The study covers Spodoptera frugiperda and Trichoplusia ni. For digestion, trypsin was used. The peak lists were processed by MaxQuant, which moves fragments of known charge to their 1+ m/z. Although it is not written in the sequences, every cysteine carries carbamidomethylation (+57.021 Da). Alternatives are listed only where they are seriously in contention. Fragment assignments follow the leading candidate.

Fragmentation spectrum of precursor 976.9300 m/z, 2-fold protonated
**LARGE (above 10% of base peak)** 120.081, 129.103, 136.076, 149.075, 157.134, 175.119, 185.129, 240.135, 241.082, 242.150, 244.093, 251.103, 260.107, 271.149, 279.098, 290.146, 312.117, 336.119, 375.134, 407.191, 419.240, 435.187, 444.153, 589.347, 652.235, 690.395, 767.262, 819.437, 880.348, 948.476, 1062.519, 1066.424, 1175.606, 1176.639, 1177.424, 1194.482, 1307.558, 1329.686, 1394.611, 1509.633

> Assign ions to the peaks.
157.134 a2+, 175.119 y1+, 185.129 b2+, 242.150 int. LQ, 244.093 int. QD, 260.107 int. MQ, 290.146 y2+, 375.134 int. MQD, 652.235 y5+, 767.262 y6+, 880.348 y7+, 1066.424 y8+, 1194.482 y9+, 1307.558 y10+, 1394.611 y11+, 1509.633 y12+

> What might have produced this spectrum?
AIMQDSLQWIDSCDDR [secure]